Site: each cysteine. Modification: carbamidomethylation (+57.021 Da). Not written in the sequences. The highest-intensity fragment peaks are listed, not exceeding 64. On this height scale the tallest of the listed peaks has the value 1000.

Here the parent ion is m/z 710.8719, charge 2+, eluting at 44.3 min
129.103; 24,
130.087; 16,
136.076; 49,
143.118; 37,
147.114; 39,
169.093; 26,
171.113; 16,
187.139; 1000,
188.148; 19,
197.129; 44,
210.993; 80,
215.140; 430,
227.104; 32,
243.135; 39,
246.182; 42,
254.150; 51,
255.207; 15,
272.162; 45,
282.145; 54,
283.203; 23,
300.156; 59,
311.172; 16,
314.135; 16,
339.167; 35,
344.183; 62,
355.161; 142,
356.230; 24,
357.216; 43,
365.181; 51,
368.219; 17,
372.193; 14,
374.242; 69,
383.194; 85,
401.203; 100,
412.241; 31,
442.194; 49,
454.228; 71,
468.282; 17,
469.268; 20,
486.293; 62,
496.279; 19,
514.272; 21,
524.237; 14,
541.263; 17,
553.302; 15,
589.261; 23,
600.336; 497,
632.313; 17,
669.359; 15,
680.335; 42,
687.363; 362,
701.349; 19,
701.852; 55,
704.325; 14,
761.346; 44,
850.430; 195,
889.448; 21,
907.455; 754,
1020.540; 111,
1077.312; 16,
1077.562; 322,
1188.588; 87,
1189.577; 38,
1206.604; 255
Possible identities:
  TLEGLGYSPEQVK	0.99
Modified residues: none
Chemical formula: C63H101N15O22
Precursor mass error: +3.3 ppm
Matched intensity: 70%
Cleavages seen: 10 of 12
Source protein: Cytochrome c1 (BruAb1_1530, Q57BX6)
Protein positions: 93-105
Protein's organism: Brucella abortus
Measured neutral mass: 1419.729 Da
Residues the ladder does not order: T1-L2, P9-E10
Ion assignments:
y1-H2O	129.103
y1-NH3	130.087
Y immonium	136.076
int(GL-CO)	143.118
y1	147.114
int(GL)	171.113
b2-H2O	197.129
b2	215.140
int(PE)	227.104
int(LE)	243.135
y2	246.182
int(LEG-H2O)	282.145
int(LEG)	300.156
int(SPE)	314.135
b3	344.183
int(PEQ)	355.161
y3-H2O	356.230
y3-NH3	357.216
y3	374.242
b4-H2O	383.194
b4	401.203
int(SPEQ)	442.194
y8 2+	454.228
b5-H2O	496.279
b6-H2O	553.302
y5	600.336
y6-H2O	669.359
y6	687.363
y7	850.430
y8-H2O	889.448
y8	907.455
y9	1020.540
y10	1077.562
y11-H2O	1188.588
y11-NH3	1189.577
y11	1206.604

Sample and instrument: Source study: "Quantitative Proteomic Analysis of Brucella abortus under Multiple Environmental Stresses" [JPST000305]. Taxonomy: Brucella abortus. The sample: strain: 104-M; material: cells. Peptides were produced with trypsin as the protease. Spectra were acquired on Q Exactive.